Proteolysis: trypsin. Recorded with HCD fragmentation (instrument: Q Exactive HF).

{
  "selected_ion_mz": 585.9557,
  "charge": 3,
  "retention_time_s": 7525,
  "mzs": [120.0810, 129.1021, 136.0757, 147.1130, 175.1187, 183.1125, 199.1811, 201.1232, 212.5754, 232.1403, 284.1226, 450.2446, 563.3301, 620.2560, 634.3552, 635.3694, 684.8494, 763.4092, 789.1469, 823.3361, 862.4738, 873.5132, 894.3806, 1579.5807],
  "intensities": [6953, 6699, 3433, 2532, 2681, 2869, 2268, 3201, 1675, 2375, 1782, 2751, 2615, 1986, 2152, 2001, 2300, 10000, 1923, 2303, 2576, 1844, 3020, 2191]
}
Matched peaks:
175.1187	y1+ +R
450.2446	y3+ +FQ
563.3301	y4+ +L
634.3552	y5+ +A
763.4092	y6+ +E
862.4738	y7+ +V
284.1226	b3+ +PGE
823.3361	b8+
894.3806	b9+ +A
120.0810	imm. F
Peptide: PGEPPTEDAVEALFQR [very high]
Mods: none | Monoisotopic mass: 1754.8475 Da | Precursor mass error: -1.3 ppm | Cleavages seen: 8 of 15 | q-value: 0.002 | Order not shown by the fragments: P1-E3, P4-D8, F14-Q15